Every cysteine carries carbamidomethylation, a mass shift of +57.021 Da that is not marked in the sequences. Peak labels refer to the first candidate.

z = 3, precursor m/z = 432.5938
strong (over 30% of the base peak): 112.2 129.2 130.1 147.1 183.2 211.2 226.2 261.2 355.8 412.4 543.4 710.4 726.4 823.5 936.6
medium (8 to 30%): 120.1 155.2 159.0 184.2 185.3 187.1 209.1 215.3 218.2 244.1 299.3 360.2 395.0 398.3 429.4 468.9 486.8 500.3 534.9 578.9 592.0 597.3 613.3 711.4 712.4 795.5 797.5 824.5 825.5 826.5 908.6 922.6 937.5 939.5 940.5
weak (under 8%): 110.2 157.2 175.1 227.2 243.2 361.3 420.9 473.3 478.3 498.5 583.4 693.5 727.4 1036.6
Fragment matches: 147.1 is y1 +K | 261.2 is y2 +N | 360.2 is y3 +V | 473.3 is y4 +I | 429.4 is y7++ +RDI | 486.8 is y8++ +D | 543.4 is y9++ +L | 578.9 is y10++ +A | 211.2 is b2 +(+26)-LA | 710.4 is b6 | 355.8 is b6++ | 823.5 is b7 +I | 412.4 is b7++ | 936.6 is b8 +I | 468.9 is b8++ | 129.2 is y1-H2O | 243.2 is y2-H2O | 244.1 is y2-NH3 | 112.2 is a1 | 183.2 is a2 | 711.4 is b6 isotope | 824.5 is b7 isotope | 937.5 is b8 isotope
Likeliest peptide: (+26)-LALDRDIIVNK
Confidence: 0.80
Other candidates: none of these (0.20)

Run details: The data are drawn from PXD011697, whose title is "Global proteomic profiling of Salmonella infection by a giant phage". Recorded for this sample: organism: Salmonella enterica serovar Typhimurium; material: cells; medium: M9CA medium with glucose. Enzyme: trypsin. For these measurements the instrument was Orbitrap Fusion Lumos. Fragment m/z values are accurate only to about 0.5.